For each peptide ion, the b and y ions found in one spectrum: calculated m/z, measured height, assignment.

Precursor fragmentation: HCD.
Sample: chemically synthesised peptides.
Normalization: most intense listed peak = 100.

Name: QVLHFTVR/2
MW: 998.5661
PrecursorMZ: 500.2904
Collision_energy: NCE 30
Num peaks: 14
175.119 24 y1
228.134 24 b2
274.187 4 y2
330.185 74 y5^2
341.218 6 b3
375.235 27 y3
386.727 26 y6^2
436.261 6 y7^2
478.277 5 b4
522.303 81 y4
659.362 88 y5
772.446 100 y6
825.462 1 b7
871.515 6 y7

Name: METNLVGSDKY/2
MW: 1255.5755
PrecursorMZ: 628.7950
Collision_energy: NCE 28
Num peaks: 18
182.081 12 y1
261.090 63 b2
310.176 13 y2
362.138 12 b3
425.203 5 y3
476.181 10 b4
498.753 4 y9^2
512.235 9 y4
569.257 84 y5
589.265 23 b5
668.325 64 y6
688.333 10 b6
745.355 2 b7
781.409 23 y7
895.452 29 y8
996.500 100 y9
1075.509 2 b10
1125.542 28 y10

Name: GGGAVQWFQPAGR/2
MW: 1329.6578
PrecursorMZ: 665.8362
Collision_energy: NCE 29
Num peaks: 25
115.050 1 b2
172.072 10 b3
175.119 5 y1
232.140 9 y2
243.109 63 b4
303.178 3 y3
338.182 1 y6^2
342.177 35 b5
400.230 100 y4
431.222 1 y7^2
470.236 13 b6
495.251 6 y8^2
528.289 33 y5
544.785 3 y9^2
580.304 1 y10^2
637.325 1 y12^2
656.315 13 b7
675.357 66 y6
803.383 7 b8
861.437 75 y7
931.442 7 b9
989.495 61 y8
1088.564 13 y9
1099.532 1 b11
1159.601 1 y10

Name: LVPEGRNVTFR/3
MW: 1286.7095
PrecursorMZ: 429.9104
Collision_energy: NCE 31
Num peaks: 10
175.119 8 y1
213.160 7 b2
322.187 1 y2
423.235 3 y3
425.238 31 y7^2
489.759 34 y8^2
522.303 1 y4
538.286 100 y9^2
587.820 2 y10^2
636.346 2 y5

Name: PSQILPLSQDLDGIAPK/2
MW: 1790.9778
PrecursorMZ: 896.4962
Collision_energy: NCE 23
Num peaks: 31
147.113 1 y1
185.092 1 b2
244.166 12 y2
313.151 17 b3
315.203 13 y3
426.235 40 b4
428.287 1 y4
485.308 9 y5
539.319 84 b5
600.335 2 y6
627.340 3 y12^2
636.372 3 b6
683.882 2 y13^2
713.419 2 y7
749.456 5 b7
804.454 6 y15^2
828.446 3 y8
836.488 3 b8
847.970 2 y16^2
956.505 3 y9
964.546 1 b9
1043.537 7 y10
1079.573 1 b10
1156.621 2 y11
1192.657 1 b11
1253.674 100 y12
1307.684 3 b12
1366.758 16 y13
1477.790 5 b14
1479.842 3 y14
1548.827 4 b15

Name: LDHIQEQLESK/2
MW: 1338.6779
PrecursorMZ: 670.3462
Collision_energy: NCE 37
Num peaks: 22
147.113 22 y1
229.118 2 b2
234.145 60 y2
363.187 12 y3
366.177 100 b3
368.685 4 b6^2
432.714 4 b7^2
476.271 14 y4
479.261 18 b4
556.291 16 y9^2
604.330 8 y5
607.320 13 b5
613.804 4 y10^2
733.373 13 y6
736.362 14 b6
861.431 23 y7
864.421 19 b7
974.515 20 y8
977.505 5 b8
1106.548 2 b9
1111.574 2 y9
1226.601 1 y10

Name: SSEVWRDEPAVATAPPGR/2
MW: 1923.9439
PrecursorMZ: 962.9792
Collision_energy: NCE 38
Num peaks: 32
175.071 6 b2
175.119 38 y1
232.140 2 y2
304.114 40 b3
329.193 15 y3
403.182 22 b4
426.246 91 y4
497.283 21 y5
543.746 3 b9^2
579.265 9 b10^2
589.262 6 b5
598.331 14 y6
628.799 5 b11^2
668.852 8 y13^2
669.368 25 y7
745.363 14 b6
761.892 7 y14^2
768.436 8 y8
811.426 30 y15^2
839.473 3 y9
860.390 35 b7
875.947 2 y16^2
919.463 2 y17^2
936.526 100 y10
989.432 38 b8
1065.569 38 y11
1157.522 19 b10
1180.596 29 y12
1256.591 7 b11
1327.628 3 b12
1428.675 9 b13
1499.713 15 b14

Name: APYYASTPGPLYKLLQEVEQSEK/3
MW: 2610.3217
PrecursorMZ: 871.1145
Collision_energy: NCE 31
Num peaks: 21
147.113 11 y1
169.097 31 b2
276.155 6 y2
332.160 29 b3
363.187 21 y3
491.246 10 y4
495.224 38 b4
566.261 11 b5
620.289 13 y5
719.357 8 y6
848.400 13 y7
852.464 8 y14^2
929.501 100 y16^2
976.458 14 y8
980.025 19 y17^2
1023.541 39 y18^2
1059.060 49 y19^2
1089.542 9 y9
1140.592 39 y20^2
1202.626 19 y10
1222.123 25 y21^2

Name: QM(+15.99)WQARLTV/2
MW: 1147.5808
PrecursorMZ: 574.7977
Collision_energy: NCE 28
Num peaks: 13
118.086 11 y1
219.134 18 y2
276.101 18 b2
409.192 4 b6^2
437.251 6 y7^2
462.181 10 b3
465.734 4 b7^2
488.319 19 y4
516.258 17 b8^2
559.356 52 y5
687.415 43 y6
873.494 100 y7
930.461 3 b7

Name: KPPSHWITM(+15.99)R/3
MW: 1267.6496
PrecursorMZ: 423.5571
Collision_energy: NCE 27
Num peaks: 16
175.119 5 y1
212.105 1 y3^2
226.155 4 b2
274.153 3 b5^2
322.154 2 y2
361.686 4 y5^2
367.193 6 b6^2
410.240 3 b4
423.202 32 y3
430.216 7 y6^2
473.732 4 y7^2
522.258 39 y8^2
536.286 15 y4
547.299 11 b5
570.785 100 y9^2
722.365 7 y5

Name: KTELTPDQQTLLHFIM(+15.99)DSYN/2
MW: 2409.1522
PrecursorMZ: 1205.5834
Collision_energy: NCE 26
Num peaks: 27
230.150 7 b2
359.193 12 b3
472.277 32 b4
573.324 100 b5
645.218 22 y5
753.402 14 b13^2
758.303 16 y6
785.404 52 b7
826.936 20 b14^2
883.478 21 b15^2
905.371 16 y7
913.463 12 b8
919.425 9 y15^2
956.995 37 b16^2
1014.509 97 b17^2
1041.521 11 b9
1042.430 45 y8
1058.025 40 b18^2
1091.012 5 y18^2
1139.557 97 b19^2
1141.536 12 y19^2
1142.569 11 b10
1155.514 21 y9
1255.653 15 b11
1268.598 7 y10
1368.737 23 b12
1505.796 8 b13